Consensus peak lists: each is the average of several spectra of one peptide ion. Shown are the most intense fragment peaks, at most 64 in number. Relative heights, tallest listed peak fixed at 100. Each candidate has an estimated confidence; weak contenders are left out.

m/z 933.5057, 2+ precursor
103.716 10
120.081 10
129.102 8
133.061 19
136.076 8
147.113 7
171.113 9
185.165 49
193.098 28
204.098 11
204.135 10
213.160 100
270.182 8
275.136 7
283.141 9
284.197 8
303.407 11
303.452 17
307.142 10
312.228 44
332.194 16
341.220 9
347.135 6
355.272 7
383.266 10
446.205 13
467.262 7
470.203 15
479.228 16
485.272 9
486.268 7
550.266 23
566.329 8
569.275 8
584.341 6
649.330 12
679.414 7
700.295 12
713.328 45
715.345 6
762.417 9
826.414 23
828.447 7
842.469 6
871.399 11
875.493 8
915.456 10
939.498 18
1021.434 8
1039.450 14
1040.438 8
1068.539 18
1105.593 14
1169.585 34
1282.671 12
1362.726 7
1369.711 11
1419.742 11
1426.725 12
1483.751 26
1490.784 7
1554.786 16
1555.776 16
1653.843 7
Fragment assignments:
y1-H2O: 129.10
imm. Y: 136.08
y1: 147.11
internal-VA: 171.11
a2: 185.17
y2: 204.14
b2: 213.16
internal-VVA: 270.18
b3: 312.23
y4: 332.19
internal-AM[+15.9949]GA: 347.14
a4: 355.27
b4: 383.27
y5: 479.23
y6-CH4SO: 486.27
y6: 550.27
b7-H2O: 566.33
b7: 584.34
y7-CH4SO: 649.33
b8-H2O: 679.41
y7: 713.33
y8-CH4SO: 762.42
y8: 826.41
y9-CH4SO: 875.49
y9: 939.50
y10: 1068.54
y11-CH4SO: 1105.59
y11: 1169.59
y12: 1282.67
y14-CH4SO: 1362.73
y13: 1369.71
y15-CH4SO: 1419.74
y14: 1426.73
y15: 1483.75
y16-CH4SO: 1490.78
y16: 1554.79
y16 13C: 1555.78
y17: 1653.84
Peptide: IVVAGGSLTELIYAM[+15.9949]GAGK
Confidence in the match: near certain, 99%
Alternative assignments: none found
Mods: oxidation on M15; Calculated monoisotopic mass: 1864.9968 Da; Intensity explained: 70%; Cleavages seen: 16 of 18

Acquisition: organism=Escherichia coli. For these spectra the fragmentation method was HCD.